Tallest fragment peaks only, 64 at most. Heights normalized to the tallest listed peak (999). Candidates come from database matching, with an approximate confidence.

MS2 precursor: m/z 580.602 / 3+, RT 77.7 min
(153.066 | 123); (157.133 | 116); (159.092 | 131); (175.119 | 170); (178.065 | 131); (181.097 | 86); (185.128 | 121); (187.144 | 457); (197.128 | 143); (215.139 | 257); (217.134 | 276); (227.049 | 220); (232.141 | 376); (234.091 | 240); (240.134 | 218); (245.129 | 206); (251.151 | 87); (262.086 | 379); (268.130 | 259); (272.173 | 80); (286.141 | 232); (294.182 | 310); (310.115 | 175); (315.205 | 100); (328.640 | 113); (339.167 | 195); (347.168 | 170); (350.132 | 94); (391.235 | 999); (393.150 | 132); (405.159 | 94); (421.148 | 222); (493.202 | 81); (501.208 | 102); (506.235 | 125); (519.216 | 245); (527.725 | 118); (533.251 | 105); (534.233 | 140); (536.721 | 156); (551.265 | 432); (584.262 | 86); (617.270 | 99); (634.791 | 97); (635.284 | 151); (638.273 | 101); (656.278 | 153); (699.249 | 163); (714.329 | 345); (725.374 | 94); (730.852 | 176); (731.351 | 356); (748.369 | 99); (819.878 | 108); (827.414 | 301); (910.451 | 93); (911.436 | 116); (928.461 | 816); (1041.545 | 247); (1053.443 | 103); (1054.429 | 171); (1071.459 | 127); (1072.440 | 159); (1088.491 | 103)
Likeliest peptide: TC(+57.02)QGDHLTLYC(+57.02)PFK 0.99
Theoretical neutral mass: 1738.7807 Da | Backbone bonds with an ion: 9 of 13 | Protein match: Eukaryotic translation initiation factor 3 subunit G (eIF3-S4, Q1HE00)
Ion assignments: 391.235 = y3, 928.461 = y7, 187.144 = internal-LT-CO, 551.265 = y4, 262.086 = b2, 731.351 = y12-NH3²⁺, 714.329 = y5, 294.182 = y2, 827.414 = y6, 217.134 = internal-PF-CO, 215.139 = internal-LT, 1041.545 = y8, 234.091 = a2, 245.129 = internal-PF, 730.852 = y12-H2O²⁺, 310.115 = internal-GDH, 699.249 = b6, 197.128 = internal-LT-H2O, 911.436 = y7-NH3, 819.878 = y13²⁺, 533.251 = y4-H2O, 405.159 = internal-C(+57.02)PF, 350.132 = b6²⁺, 910.451 = y7-H2O, 251.151 = internal-HL

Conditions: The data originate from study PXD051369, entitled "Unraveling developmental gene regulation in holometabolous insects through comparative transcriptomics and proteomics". The biological source of the sample is Bombyx mori. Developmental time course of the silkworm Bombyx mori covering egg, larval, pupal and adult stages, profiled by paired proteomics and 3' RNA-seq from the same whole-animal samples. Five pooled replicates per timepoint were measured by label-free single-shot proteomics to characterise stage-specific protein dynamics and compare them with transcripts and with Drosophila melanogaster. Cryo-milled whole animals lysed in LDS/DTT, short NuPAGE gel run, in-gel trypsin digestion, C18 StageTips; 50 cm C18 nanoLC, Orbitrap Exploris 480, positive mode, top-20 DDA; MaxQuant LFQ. The sample: material: whole animal; time: egg, freshly laid (white); stage: egg. Proteolysis was carried out with trypsin. Fragmentation: HCD; instrument: Orbitrap Exploris 480.